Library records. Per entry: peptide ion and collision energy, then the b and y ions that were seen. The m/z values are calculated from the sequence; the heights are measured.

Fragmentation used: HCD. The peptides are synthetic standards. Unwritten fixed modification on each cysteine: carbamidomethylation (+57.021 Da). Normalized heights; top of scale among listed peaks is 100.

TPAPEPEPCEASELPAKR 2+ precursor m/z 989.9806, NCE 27
175.1190 8 y1
199.1077 2 b2
270.1448 8 b3
471.3038 10 y4
496.2402 18 b5
584.3879 5 y5
629.3165 7 y11++
722.3356 13 b7
742.3641 33 y13++
855.4118 100 y15++
890.9304 57 y16++
939.4567 15 y17++
1108.4615 2 b10
1257.6256 23 y11
1483.7209 27 y13
1508.6573 5 b14
1804.8422 2 b17

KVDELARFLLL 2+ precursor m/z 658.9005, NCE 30
132.1019 7 y1
228.1707 17 b2
245.1860 22 y2
343.1976 16 b3
406.7349 4 b7++
472.2402 6 b4
480.2691 12 b8++
536.8111 72 b9++
585.3243 8 b5
593.3531 100 b10++
656.3614 3 b6
661.4396 8 y5
732.4767 21 y6
812.4625 5 b7
845.5607 16 y7
959.5309 5 b8
974.6033 19 y8
1072.6150 16 b9
1089.6302 73 y9
1185.6990 4 b10
1188.6987 32 y10

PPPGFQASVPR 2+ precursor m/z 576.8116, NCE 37
175.1190 7 y1
195.1128 7 b2
272.1717 11 y2
458.2722 10 y4
479.7589 48 y9++
528.2853 100 y10++
529.3093 20 y5
657.3679 18 y6
804.4363 11 y7
861.4577 35 y8
958.5105 93 y9
1055.5632 17 y10

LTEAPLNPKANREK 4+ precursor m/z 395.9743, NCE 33
147.1128 11 y1
215.1390 19 b2
276.1554 1 y2
281.4996 4 y7+++
309.1719 4 y5++
344.1816 2 b3
373.2194 17 y6++
389.5595 68 y10+++
413.2386 11 y11+++
415.2187 8 b4
421.7458 92 y7++
432.2565 3 y3
456.2528 2 y12+++
478.7672 67 y8++
512.2715 3 b5
535.3093 40 y9++
546.2994 17 y4
575.3168 16 b11++
583.8356 100 y10++
617.3365 59 y5
619.3542 47 y11++
683.8755 4 y12++
745.4315 16 y6
842.4843 81 y7
956.5272 20 y8
1069.6113 7 y9

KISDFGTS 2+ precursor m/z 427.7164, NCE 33
106.0499 100 y1
207.0975 28 y2
242.1863 9 b2
329.2183 11 b3
444.2453 47 b4
591.3137 13 b5
648.3351 28 b6
749.3828 9 b7

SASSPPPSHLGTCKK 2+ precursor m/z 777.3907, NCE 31
147.1128 2 y1
159.0764 9 b2
246.1084 4 b3
275.2078 2 y2
333.1405 3 b4
430.1932 2 b5
514.2713 4 y9++
527.2460 2 b6
562.7977 19 y10++
593.3076 5 y5
611.3240 100 y11++
654.8401 11 y12++
698.3561 8 y13++
706.3916 4 y6
843.4506 3 y7
961.4738 2 b10
1027.5353 13 y9
1124.5881 29 y10
1221.6409 27 y11
1308.6729 2 y12
1395.7050 2 y13

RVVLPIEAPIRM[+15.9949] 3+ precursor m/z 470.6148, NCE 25
166.0532 1 y1
234.6683 2 b4++
266.6492 51 y4++
283.1947 72 b5++
302.1678 15 y5++
322.1544 5 y2
339.7367 7 b6++
355.2452 6 b3
404.2580 18 b7++
435.2384 5 y3
439.7766 2 b8++
468.3293 100 b4
471.7575 6 y8++
532.2912 60 y4
565.3820 2 b5
603.3283 25 y5
678.4661 27 b6
732.3709 30 y6
807.5087 14 b7
845.4550 2 y7
878.5458 5 b8

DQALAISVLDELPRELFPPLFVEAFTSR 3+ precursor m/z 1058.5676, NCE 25
244.0928 17 b2
315.1299 32 b3
428.2140 17 b4
499.2511 24 b5
612.3351 15 b6
632.3402 100 y11++
699.3672 5 b7
705.8745 5 y12++
710.3468 1 y6
798.4356 4 b8
809.4152 3 y7
825.9385 13 b15++
882.4805 6 b16++
911.5197 5 b9
953.5147 41 y16++
956.0148 6 b17++
956.4836 6 y8
1010.0568 12 y17++
1026.5466 1 b10
1074.5780 10 y18++
1132.0916 22 y19++
1155.5892 4 b11
1166.6205 12 y10
1188.6335 35 y20++
1238.1677 21 y21++
1263.6732 54 y11
1268.6732 6 b12
1281.6837 73 y22++
1338.2258 45 y23++
1373.7444 54 y24++
1410.7416 10 y12
1430.2864 17 y25++
1465.8049 12 y26++
1911.0222 14 b17

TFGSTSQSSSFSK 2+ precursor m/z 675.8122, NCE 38
147.1128 32 y1
234.1448 75 y2
249.1234 98 b2
306.1448 41 b3
381.2133 42 y3
393.1768 3 b4
468.2453 60 y4
555.2773 57 y5
625.2884 3 y12++
642.3093 91 y6
770.3679 21 y7
857.4000 60 y8
958.4476 36 y9
1045.4796 20 y10
1102.5011 100 y11
1249.5696 3 y12

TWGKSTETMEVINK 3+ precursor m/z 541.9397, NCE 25
147.1128 9 y1
261.1557 12 y2
288.1343 29 b2
367.1993 8 y6++
374.2398 10 y3
395.6901 3 b7++
417.7231 6 y7++
446.2140 9 b8++
473.3082 13 y4
511.7342 3 b9++
532.7682 7 y9++
576.2555 5 b10++
602.3508 33 y5
625.7897 2 b11++
640.3317 4 y11++
661.3304 2 b6
668.8425 100 y12++
682.3317 7 b12++
733.3913 19 y6
761.8821 23 y13++
790.3730 7 b7
834.4390 11 y7
891.4207 9 b8
963.4816 3 y8
1022.4612 2 b9
1064.5293 2 y9
1151.5613 5 y10

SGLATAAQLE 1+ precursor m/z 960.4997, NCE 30
148.0604 31 y1
258.1448 61 b3
261.1445 49 y2
329.1819 67 b4
389.2031 29 y3
430.2296 51 b5
460.2402 20 y4
501.2667 96 b6
572.3038 100 b7
700.3624 71 b8
813.4465 33 b9

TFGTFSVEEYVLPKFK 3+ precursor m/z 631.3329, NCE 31
147.1128 6 y1
249.1234 32 b2
260.1681 1 y4++
294.1812 16 y2
306.1448 10 b3
316.7101 1 y5++
407.1925 4 b4
422.2762 6 y3
447.7760 1 y7++
519.3289 100 y4
576.8186 3 y9++
626.3528 3 y10++
632.4130 37 y5
669.8688 7 y11++
731.4814 24 y6
740.3614 2 b7
743.4030 7 y12++
793.9269 3 y13++
822.4376 16 y14++
894.5447 24 y7
998.4465 3 b9
1023.5873 21 y8
1152.6299 35 y9
1251.6984 9 y10
1338.7303 9 y11
1485.7988 1 y12

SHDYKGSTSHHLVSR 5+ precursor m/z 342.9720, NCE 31
175.1190 42 y1
181.1133 4 y3++
225.0982 94 b2
262.1510 100 y2
279.1559 2 y7+++
306.1848 28 y5++
312.8385 2 y8+++
340.1252 68 b3
341.8492 2 y9+++
344.6561 3 b6++
361.2194 55 y3
374.7143 24 y6++
388.1721 3 b7++
403.5547 2 y11+++
413.1830 2 b11+++
418.2303 18 y7++
468.7541 9 y8++
474.3035 45 y4
503.1885 5 b4
512.2701 2 y9++
540.7809 9 y10++
550.7414 10 b10++
611.3624 39 y5
748.4213 2 y6
876.3846 4 b8
1100.4756 1 b10

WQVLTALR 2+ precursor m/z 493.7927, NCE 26
175.1190 5 y1
287.1896 1 y5++
288.2030 2 y2
315.1452 41 b2
359.2401 6 y3
414.2136 9 b3
460.2878 15 y4
527.2977 1 b4
573.3719 39 y5
672.4403 100 y6
800.4988 20 y7